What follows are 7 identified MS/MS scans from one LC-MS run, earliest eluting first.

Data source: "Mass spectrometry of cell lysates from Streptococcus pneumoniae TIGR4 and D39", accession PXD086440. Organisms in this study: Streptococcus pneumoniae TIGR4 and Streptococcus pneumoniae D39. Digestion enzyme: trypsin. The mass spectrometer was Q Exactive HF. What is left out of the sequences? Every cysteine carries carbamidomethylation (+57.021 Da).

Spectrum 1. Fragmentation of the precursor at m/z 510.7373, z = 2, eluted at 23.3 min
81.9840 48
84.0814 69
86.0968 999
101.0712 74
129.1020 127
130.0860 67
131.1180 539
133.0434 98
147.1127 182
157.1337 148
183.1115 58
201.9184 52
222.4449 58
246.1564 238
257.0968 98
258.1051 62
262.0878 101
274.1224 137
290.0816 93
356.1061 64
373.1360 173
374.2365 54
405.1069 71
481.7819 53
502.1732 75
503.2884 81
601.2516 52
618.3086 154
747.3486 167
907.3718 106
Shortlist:
* LCEDEQVK | confident
Formula: C41H69N11O17S | Bond coverage: 6 of 7
Fragment ions: 84.0814 = immonium K-NH3, 86.0968 = immonium L/I, 101.0712 = immonium Q, 129.1020 = y1-H2O, 130.0860 = y1-NH3, 133.0434 = immonium C(cam), 147.1127 = y1, 262.0878 = int. CE-CO, 274.1224 = b2, 290.0816 = int. CE, 373.1360 = int. DEQ, 374.2365 = y3, 405.1069 = int. CED, 503.2884 = y4, 618.3086 = y5, 747.3486 = y6, 907.3718 = y7

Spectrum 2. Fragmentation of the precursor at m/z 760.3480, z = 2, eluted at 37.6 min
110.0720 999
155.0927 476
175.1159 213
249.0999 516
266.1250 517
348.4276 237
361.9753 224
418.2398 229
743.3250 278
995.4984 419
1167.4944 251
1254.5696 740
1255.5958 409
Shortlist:
* HQSGDQASQYAATR | fairly confident
Formula: C61H94N22O24 | Bond coverage: 4 of 13
Fragment ions: 110.0720 = immonium H, 175.1159 = y1, 249.0999 = b2-NH3, 266.1250 = b2, 418.2398 = y4, 995.4984 = y9, 1254.5696 = y12

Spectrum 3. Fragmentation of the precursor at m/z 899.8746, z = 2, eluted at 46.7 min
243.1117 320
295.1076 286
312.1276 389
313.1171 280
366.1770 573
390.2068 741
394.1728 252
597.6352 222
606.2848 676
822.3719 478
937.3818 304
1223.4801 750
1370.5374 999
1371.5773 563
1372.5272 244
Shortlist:
* QNSVFGNDDTDTDSQR | fairly confident
Formula: C70H107N23O33 | Bond coverage: 7 of 15
Fragment ions: 243.1117 = b2, 312.1276 = b3-H2O, 313.1171 = b3-NH3, 390.2068 = y3, 606.2848 = y5, 822.3719 = y7, 937.3818 = y8, 1223.4801 = y11, 1370.5374 = y12

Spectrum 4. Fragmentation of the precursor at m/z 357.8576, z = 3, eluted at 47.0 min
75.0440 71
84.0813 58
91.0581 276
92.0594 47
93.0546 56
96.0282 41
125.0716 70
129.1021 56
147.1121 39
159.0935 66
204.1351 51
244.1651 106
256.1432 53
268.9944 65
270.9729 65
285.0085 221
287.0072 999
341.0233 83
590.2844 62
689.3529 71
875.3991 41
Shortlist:
* VPWVDRDGK | fairly confident
Formula: C48H74N14O14 | Bond coverage: 4 of 8
Fragment ions: 84.0813 = immonium K-NH3, 129.1021 = y1-H2O, 147.1121 = y1, 159.0935 = immonium W, 204.1351 = y2, 590.2844 = y5, 689.3529 = y6

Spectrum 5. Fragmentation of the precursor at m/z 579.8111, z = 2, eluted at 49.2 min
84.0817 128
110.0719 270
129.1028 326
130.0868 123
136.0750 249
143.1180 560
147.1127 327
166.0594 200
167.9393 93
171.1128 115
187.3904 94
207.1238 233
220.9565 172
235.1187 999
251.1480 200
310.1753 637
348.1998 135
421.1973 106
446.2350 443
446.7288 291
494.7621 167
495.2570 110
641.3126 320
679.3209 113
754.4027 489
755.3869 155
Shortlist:
* AVPHLTTEYK | confident
Formula: C53H83N13O16 | Bond coverage: 6 of 9
Fragment ions: 84.0817 = immonium K-NH3, 110.0719 = immonium H, 129.1028 = y1-H2O, 130.0868 = y1-NH3, 136.0750 = immonium Y, 143.1180 = a2, 147.1127 = y1, 171.1128 = b2, 207.1238 = int. PH-CO, 235.1187 = int. PH, 251.1480 = int. HL, 310.1753 = y2, 446.2350 = y7^2, 494.7621 = y8^2, 641.3126 = y5, 754.4027 = y6

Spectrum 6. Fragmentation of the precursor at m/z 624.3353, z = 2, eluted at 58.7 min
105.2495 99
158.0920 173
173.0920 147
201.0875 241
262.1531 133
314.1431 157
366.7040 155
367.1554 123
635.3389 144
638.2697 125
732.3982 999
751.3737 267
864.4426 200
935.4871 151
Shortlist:
* AETTLPPLYSR | fairly confident
Formula: C56H90N14O18 | Bond coverage: 4 of 10
Fragment ions: 158.0920 = y1-NH3, 173.0920 = a2, 201.0875 = b2, 262.1531 = y2, 366.7040 = y6^2, 635.3389 = y5, 732.3982 = y6

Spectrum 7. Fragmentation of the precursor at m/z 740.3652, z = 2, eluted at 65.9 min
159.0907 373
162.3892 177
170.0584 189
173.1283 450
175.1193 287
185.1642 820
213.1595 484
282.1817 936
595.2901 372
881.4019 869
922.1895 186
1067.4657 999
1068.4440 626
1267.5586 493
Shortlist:
* IVSIWGNDQEYR | fairly confident
Formula: C66H98N18O21 | Bond coverage: 4 of 11
Fragment ions: 159.0907 = immonium W, 175.1193 = y1, 185.1642 = a2, 213.1595 = b2, 282.1817 = b3-H2O, 595.2901 = y4, 1067.4657 = y8, 1267.5586 = y10